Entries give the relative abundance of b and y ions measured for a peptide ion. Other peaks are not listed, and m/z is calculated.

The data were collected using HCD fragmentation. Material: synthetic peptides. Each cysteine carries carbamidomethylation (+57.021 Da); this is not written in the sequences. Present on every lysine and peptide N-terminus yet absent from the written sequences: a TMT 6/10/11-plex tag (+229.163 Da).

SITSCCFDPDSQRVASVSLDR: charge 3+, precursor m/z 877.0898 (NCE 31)
175.119 12 y1+
317.202 3 b1+
430.286 3 b2+
490.262 1 y4+
531.334 3 b3+
609.333 27 y11++
618.366 2 b4+
676.362 1 y6+
715.373 100 y13++
747.400 2 y7+
778.397 2 b5+
846.468 3 y8+
938.427 2 b6+
1085.496 1 b7+
1100.491 2 y19++
1157.034 1 y20++
1200.523 47 b8+
1228.075 7 b20++
1412.602 5 b10+

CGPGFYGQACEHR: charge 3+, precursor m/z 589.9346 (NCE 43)
156.593 1 y2++
175.119 62 y1+
301.129 3 y4++
312.178 41 y2+
336.648 2 y5++
390.201 33 b1+
441.220 9 y3+
447.222 62 b2+
544.275 6 b3+
601.297 100 b4+
672.288 27 y5+
748.365 40 b5+
800.347 6 y6+
857.368 25 y7+
911.428 3 b6+
968.450 2 b7+
1020.432 7 y8+

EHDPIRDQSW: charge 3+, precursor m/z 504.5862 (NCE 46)
205.097 14 y1+
248.639 23 b2++
292.129 4 y2+
306.153 17 b3++
354.679 5 b4++
359.213 100 b1+
489.272 1 b6++
496.272 28 b2+
546.785 5 b7++
611.299 64 b3+
691.316 6 y5+
708.351 3 b4+
804.400 4 y6+
821.435 2 b5+
901.453 15 y7+

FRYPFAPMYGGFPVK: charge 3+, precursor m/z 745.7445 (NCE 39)
267.173 10 b2++
286.702 9 y3++
348.705 3 b3++
376.276 100 y1+
377.239 5 b1+
397.232 5 b4++
470.766 13 b5++
475.344 26 y2+
506.284 15 b6++
533.340 10 b2+
554.811 21 b7++
572.397 69 y3+
620.331 11 b8++
696.403 2 b3+
701.863 3 b9++
719.465 5 y4+
730.373 12 b10++
758.884 6 b11++
776.487 6 y5+
833.508 14 y6+
940.524 10 b5+
996.572 8 y7+
1011.561 16 b6+
1239.655 6 b8+
1516.761 3 b11+

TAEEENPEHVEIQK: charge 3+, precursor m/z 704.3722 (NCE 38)
309.213 2 y3++
331.218 22 b1+
376.276 88 y1+
402.255 24 b2+
491.798 28 y6++
504.334 84 y2+
531.298 40 b3+
604.845 8 y8++
617.418 60 y3+
633.794 48 b9++
660.340 42 b4+
661.867 1 y9++
683.328 11 b10++
746.461 100 y4+
747.849 17 b11++
789.383 56 b5+
804.391 2 b12++
845.529 53 y5+
868.420 2 b13++
903.426 94 b6+
982.588 17 y6+
1000.478 6 b7+
1111.631 3 y7+
1129.521 64 b8+
1208.684 4 y8+
1266.580 2 b9+

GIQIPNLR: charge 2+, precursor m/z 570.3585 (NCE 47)
175.119 52 y1+
287.192 31 b1+
288.203 10 y2+
400.276 46 b2+
499.299 22 y4+
528.334 100 b3+
612.383 5 y5+
641.418 23 b4+
740.441 3 y6+
852.514 3 b6+
853.525 3 y7+

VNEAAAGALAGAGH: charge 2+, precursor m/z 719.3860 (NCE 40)
156.077 100 y1+
213.098 59 y2+
284.135 10 y3+
329.239 12 b1+
341.157 15 y4+
412.194 7 y5+
443.282 6 b2+
525.278 1 y6+
572.324 12 b3+
643.361 14 b4+
714.398 16 b5+
785.435 7 b6+
842.457 16 b7+
913.494 17 b8+
1026.578 4 b9+
1097.615 2 b10+
1154.637 2 b11+

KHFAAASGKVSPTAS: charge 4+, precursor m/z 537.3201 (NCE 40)
106.050 19 y1+
177.087 17 y2+
291.190 6 b3+++
294.218 4 b1++
314.869 7 b4+++
338.548 7 b5+++
362.747 25 b2++
375.187 12 y4+
391.238 2 b7+++
436.281 42 b3++
462.219 2 y5+
471.800 33 b4++
507.318 33 b5++
529.331 100 b9+++
542.837 22 b6++
562.354 52 b10+++
586.353 9 b7++
587.428 7 b1+
591.364 75 b11+++
614.864 5 b8++
623.715 4 b12+++
657.398 14 b13+++
886.543 2 b11++

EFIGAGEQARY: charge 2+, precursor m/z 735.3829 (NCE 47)
182.081 4 y1+
338.182 6 y2+
359.213 100 b1+
506.281 76 b2+
537.278 10 y4+
619.365 29 b3+
676.387 62 b4+
747.424 19 b5+
804.445 24 b6+
851.401 10 y8+
933.488 7 b7+
1111.553 7 y10+

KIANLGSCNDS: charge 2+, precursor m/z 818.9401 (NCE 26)
335.120 3 y3+
495.150 5 y4+
499.842 14 b5++
528.352 12 b6++
571.869 9 b7++
582.182 3 y5+
587.428 11 b1+
639.204 4 y6+
651.884 15 b8++
700.512 7 b2+
708.905 25 b9++
752.288 5 y7+
766.419 100 b10++
771.549 8 b3+
866.331 2 y8+
885.592 12 b4+
998.676 10 b5+
1055.698 6 b6+
1142.730 7 b7+
1302.760 2 b8+